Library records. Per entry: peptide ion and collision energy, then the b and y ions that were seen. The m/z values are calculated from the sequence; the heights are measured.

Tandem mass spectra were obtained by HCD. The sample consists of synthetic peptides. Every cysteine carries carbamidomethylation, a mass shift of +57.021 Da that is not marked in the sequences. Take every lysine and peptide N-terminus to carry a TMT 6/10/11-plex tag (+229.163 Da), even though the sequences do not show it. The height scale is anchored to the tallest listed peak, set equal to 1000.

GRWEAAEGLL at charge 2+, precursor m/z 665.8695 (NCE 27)
<peaks>
132.10 ... 40 y1
245.19 ... 50 y2
302.21 ... 10 y3
415.23 ... 30 b5(2+)
431.25 ... 10 y4
443.29 ... 20 b2
450.75 ... 50 b6(2+)
515.27 ... 440 b7(2+)
543.78 ... 260 b8(2+)
600.32 ... 1000 b9(2+)
629.37 ... 10 b3
758.41 ... 10 b4
829.45 ... 10 b5
900.49 ... 30 b6
1029.53 ... 30 b7
1086.55 ... 60 b8
1199.64 ... 20 b9
</peaks>

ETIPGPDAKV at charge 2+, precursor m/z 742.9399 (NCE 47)
<peaks>
359.21 ... 1000 b1
460.26 ... 840 b2
475.34 ... 110 y2
546.38 ... 210 y3
573.34 ... 100 b3
661.41 ... 20 y4
670.40 ... 20 b4
727.42 ... 10 b5
758.46 ... 50 y5
815.48 ... 60 y6
912.54 ... 80 y7
</peaks>

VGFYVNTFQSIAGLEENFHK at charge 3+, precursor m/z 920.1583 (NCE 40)
<peaks>
257.17 ... 110 y2(2+)
329.24 ... 160 b1
376.28 ... 970 y1
386.26 ... 170 b2
387.73 ... 20 y4(2+)
513.33 ... 530 y2
516.77 ... 20 y6(2+)
533.33 ... 470 b3
660.40 ... 190 y3
696.39 ... 1000 b4
774.45 ... 280 y4
795.46 ... 680 b5
903.49 ... 120 y5
909.50 ... 550 b6
1010.55 ... 360 b7
1032.53 ... 100 y6
1145.62 ... 50 y7
1157.62 ... 180 b8
1202.64 ... 150 y8
1273.67 ... 170 y9
1285.68 ... 70 b9
1372.71 ... 70 b10
1473.79 ... 40 y11
</peaks>

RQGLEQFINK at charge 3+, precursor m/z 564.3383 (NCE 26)
<peaks>
257.67 ... 30 b2(2+)
302.21 ... 50 y3(2+)
342.72 ... 30 b4(2+)
375.74 ... 30 y4(2+)
376.28 ... 200 y1
386.27 ... 20 b1
407.24 ... 510 b5(2+)
471.27 ... 520 b6(2+)
490.32 ... 1000 y2
544.81 ... 600 b7(2+)
601.35 ... 430 b8(2+)
603.40 ... 440 y3
658.37 ... 150 b9(2+)
684.44 ... 40 b4
750.47 ... 250 y4
813.48 ... 80 b5
878.53 ... 180 y5
941.54 ... 80 b6
1088.60 ... 60 b7
</peaks>

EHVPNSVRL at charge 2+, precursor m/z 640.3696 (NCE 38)
<peaks>
288.20 ... 67 y2
359.21 ... 650 b1
387.27 ... 50 y3
403.72 ... 100 b5(2+)
447.24 ... 150 b6(2+)
461.27 ... 17 y8(2+)
474.30 ... 33 y4
496.27 ... 833 b2
496.77 ... 33 b7(2+)
574.82 ... 267 b8(2+)
588.35 ... 33 y5
595.34 ... 1000 b3
685.40 ... 800 y6
784.47 ... 183 y7
806.44 ... 50 b5
893.47 ... 33 b6
921.53 ... 333 y8
992.54 ... 50 b7
</peaks>

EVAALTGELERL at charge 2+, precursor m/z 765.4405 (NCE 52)
<peaks>
132.10 ... 30 y1
288.20 ... 170 y2
359.21 ... 1000 b1
417.25 ... 180 y3
458.28 ... 450 b2
529.32 ... 590 b3
530.33 ... 120 y4
600.36 ... 580 b4
713.44 ... 110 b5
716.39 ... 10 y6
814.49 ... 20 b6
817.44 ... 20 y7
871.51 ... 20 b7
1000.55 ... 10 b8
</peaks>

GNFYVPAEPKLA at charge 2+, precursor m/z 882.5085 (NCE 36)
<peaks>
287.19 ... 70 b1
401.23 ... 190 b2
548.30 ... 420 b3
560.40 ... 40 y3
657.45 ... 960 y4
711.37 ... 1000 b4
781.44 ... 220 b10(2+)
786.49 ... 100 y5
810.43 ... 760 b5
837.98 ... 80 b11(2+)
857.53 ... 40 y6
907.49 ... 10 b6
954.58 ... 780 y7
978.52 ... 80 b7
1053.65 ... 110 y8
1107.57 ... 200 b8
1216.71 ... 40 y9
1363.78 ... 20 y10
</peaks>

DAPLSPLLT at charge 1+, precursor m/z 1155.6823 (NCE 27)
<peaks>
345.20 ... 80 b1
416.23 ... 220 b2
443.29 ... 70 y4
513.29 ... 50 b3
530.32 ... 20 y5
626.37 ... 280 b4
713.40 ... 1000 b5
740.46 ... 170 y7
810.46 ... 20 b6
811.49 ... 100 y8
923.54 ... 400 b7
1036.62 ... 800 b8
</peaks>

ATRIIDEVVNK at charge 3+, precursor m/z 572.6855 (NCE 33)
<peaks>
279.68 ... 44 b3(2+)
295.20 ... 22 y3(2+)
376.28 ... 111 y1
392.77 ... 22 b5(2+)
450.28 ... 1000 b6(2+)
490.32 ... 267 y2
514.80 ... 267 b7(2+)
558.36 ... 89 b3
564.33 ... 156 b8(2+)
589.39 ... 244 y3
613.87 ... 111 b9(2+)
670.89 ... 44 b10(2+)
688.46 ... 111 y4
817.50 ... 289 y5
899.55 ... 22 b6
932.53 ... 22 y6
1127.66 ... 22 b8
</peaks>

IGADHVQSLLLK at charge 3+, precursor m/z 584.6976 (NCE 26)
<peaks>
343.25 ... 20 b1
362.20 ... 730 b5(2+)
376.28 ... 560 y1
411.74 ... 540 b6(2+)
465.81 ... 70 y6(2+)
471.31 ... 10 b3
475.77 ... 1000 b7(2+)
489.36 ... 960 y2
515.35 ... 30 y7(2+)
519.28 ... 690 b8(2+)
575.82 ... 680 b9(2+)
583.88 ... 140 y8(2+)
586.34 ... 160 b4
602.44 ... 870 y3
632.37 ... 800 b10(2+)
688.91 ... 200 b11(2+)
705.42 ... 20 y11(2+)
715.53 ... 270 y4
723.40 ... 310 b5
802.56 ... 590 y5
822.47 ... 220 b6
930.62 ... 440 y6
950.53 ... 10 b7
1029.69 ... 30 y7
</peaks>